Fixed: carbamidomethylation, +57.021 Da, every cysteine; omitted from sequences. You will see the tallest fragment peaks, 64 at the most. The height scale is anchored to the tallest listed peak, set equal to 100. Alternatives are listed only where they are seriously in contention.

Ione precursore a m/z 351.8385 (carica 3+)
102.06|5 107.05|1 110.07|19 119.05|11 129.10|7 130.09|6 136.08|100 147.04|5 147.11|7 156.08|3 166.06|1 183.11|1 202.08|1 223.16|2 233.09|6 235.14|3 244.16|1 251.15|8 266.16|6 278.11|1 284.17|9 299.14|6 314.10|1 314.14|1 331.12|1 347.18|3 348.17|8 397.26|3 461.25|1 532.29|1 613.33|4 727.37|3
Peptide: YYNSEIHK - confident, 99%
Chemical formula: C48H68N12O15 | Monoisotopic mass: 1052.4927 Da | Precursor mass error: +0.9 ppm | Backbone bonds with an ion: 5 of 7 | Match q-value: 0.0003 | From protein: Spermidine synthase (spe-3, Q9Y8H7) | Location: 270-277 | Species: Neurospora crassa | Measured neutral mass: 1052.494 Da | Order not fixed by the main ion series: S4-E5
Ions assigned:
102.06|5 [E immonium] 107.05|1 [?] 110.07|19 [H immonium] 119.05|11 [?] 129.10|7 [y1-H2O] 130.09|6 [y1-NH3] 136.08|100 [Y immonium] 147.04|5 [?] 147.11|7 [y1] 156.08|3 [?] 166.06|1 [?] 183.11|1 [?] 202.08|1 [int NS] 223.16|2 [int IH-CO] 233.09|6 [?] 235.14|3 [?] 244.16|1 [?] 251.15|8 [int IH] 266.16|6 [y2-H2O] 278.11|1 [int YN] 284.17|9 [y2] 299.14|6 [a2] 314.10|1 [?] 314.14|1 [?] 331.12|1 [int NSE] 347.18|3 [?] 348.17|8 [?] 397.26|3 [y3] 461.25|1 [?] 532.29|1 [?] 613.33|4 [y5] 727.37|3 [y6]

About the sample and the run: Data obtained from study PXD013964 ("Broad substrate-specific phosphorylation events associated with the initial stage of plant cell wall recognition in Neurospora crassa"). Sampled organism(s): Neurospora crassa. Sample details: strain: FGSC 2489; genotype: wild type; medium: Vogel's salts, pre-grown on 2% sucrose; treatment: glucomannodextrins; dose: 2 mM; time: 2 minute. The peptides come from proteins digested with trypsin. Acquired on Q Exactive.